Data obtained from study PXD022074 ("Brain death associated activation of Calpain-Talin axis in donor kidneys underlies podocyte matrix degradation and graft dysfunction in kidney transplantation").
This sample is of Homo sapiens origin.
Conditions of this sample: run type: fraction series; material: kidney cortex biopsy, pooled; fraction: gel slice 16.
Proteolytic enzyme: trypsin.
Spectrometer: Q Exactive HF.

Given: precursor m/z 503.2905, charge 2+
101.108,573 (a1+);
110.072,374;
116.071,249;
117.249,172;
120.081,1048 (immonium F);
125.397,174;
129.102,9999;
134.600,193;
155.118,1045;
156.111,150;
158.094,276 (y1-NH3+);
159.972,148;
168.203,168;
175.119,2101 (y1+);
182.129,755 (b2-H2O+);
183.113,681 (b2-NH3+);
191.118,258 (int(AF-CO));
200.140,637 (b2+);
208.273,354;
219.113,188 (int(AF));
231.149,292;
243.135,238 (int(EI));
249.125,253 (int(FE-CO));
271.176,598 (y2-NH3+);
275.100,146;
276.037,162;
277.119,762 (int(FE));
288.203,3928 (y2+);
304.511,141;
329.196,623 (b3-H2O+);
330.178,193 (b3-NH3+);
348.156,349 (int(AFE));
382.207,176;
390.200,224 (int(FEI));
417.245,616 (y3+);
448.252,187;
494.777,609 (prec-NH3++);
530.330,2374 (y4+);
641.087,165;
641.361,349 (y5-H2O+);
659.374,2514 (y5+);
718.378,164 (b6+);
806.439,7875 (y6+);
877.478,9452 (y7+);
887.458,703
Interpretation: KAFEIELR (99%)
Mods: none
Elemental formula: C46H76N12O13
Monoisotopic mass: 1004.5655 Da
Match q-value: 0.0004
Taxon: Homo sapiens
Residues the ladder does not order: none